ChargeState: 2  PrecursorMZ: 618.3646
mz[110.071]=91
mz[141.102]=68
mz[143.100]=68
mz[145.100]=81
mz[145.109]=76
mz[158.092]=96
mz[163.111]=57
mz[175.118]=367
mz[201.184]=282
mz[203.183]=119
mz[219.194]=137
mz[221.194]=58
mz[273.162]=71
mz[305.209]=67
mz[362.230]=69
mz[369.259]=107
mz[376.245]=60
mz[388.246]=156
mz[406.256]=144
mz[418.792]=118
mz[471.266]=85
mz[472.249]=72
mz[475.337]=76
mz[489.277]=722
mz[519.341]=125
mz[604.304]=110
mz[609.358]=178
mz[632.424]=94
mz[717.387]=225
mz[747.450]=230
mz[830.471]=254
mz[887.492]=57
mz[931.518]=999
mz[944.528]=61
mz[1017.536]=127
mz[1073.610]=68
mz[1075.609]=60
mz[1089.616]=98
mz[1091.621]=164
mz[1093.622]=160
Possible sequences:
* [iTRAQ8plex]-TILDQSVR: 99%
Modifications: an iTRAQ 8-plex tag on the N-terminus | Chemical formula: C46[13C]7H94N15[15N]O17 | Bond coverage: 5 of 7 | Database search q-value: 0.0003 | Residues whose order the peaks leave open: Q5-V7
Matched peaks:
mz[110.071]=91 = n/a
mz[141.102]=68 = n/a
mz[143.100]=68 = n/a
mz[145.100]=81 = n/a
mz[145.109]=76 = n/a
mz[158.092]=96 = y1-NH3
mz[163.111]=57 = n/a
mz[175.118]=367 = y1
mz[201.184]=282 = n/a
mz[203.183]=119 = n/a
mz[219.194]=137 = n/a
mz[221.194]=58 = n/a
mz[273.162]=71 = n/a
mz[305.209]=67 = intact tag
mz[362.230]=69 = n/a
mz[369.259]=107 = n/a
mz[376.245]=60 = n/a
mz[388.246]=156 = n/a
mz[406.256]=144 = b1
mz[418.792]=118 = n/a
mz[471.266]=85 = y4-H2O
mz[472.249]=72 = y4-NH3
mz[475.337]=76 = n/a
mz[489.277]=722 = y4
mz[519.341]=125 = b2
mz[604.304]=110 = y5
mz[609.358]=178 = p-H2O^2
mz[632.424]=94 = b3
mz[717.387]=225 = y6
mz[747.450]=230 = b4
mz[830.471]=254 = y7
mz[887.492]=57 = n/a
mz[931.518]=999 = n/a
mz[944.528]=61 = b6-H2O
mz[1017.536]=127 = n/a
mz[1073.610]=68 = n/a
mz[1075.609]=60 = n/a
mz[1089.616]=98 = n/a
mz[1091.621]=164 = n/a
mz[1093.622]=160 = n/a

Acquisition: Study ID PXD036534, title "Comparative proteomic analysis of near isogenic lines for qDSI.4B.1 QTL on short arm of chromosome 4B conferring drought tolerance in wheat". Source species: Triticum aestivum. Near-isogenic wheat lines differing at the drought tolerance QTL qDSI.4B.1 on chromosome 4BS (tolerant versus susceptible isolines) were grown under well-watered or drought stress conditions, and flag leaves were sampled 7 days after anthesis. Leaf proteomes were compared by iTRAQ 8-plex labelling to find proteins behind the tolerance, with three biological replicates. Conditions of this sample: strain: near-isogenic line pair qDSI.4B.1-8; material: flag leaf; time: 7 days after anthesis; fraction: 8. Proteins were cut into peptides with trypsin. The peptides were measured on Q Exactive HF.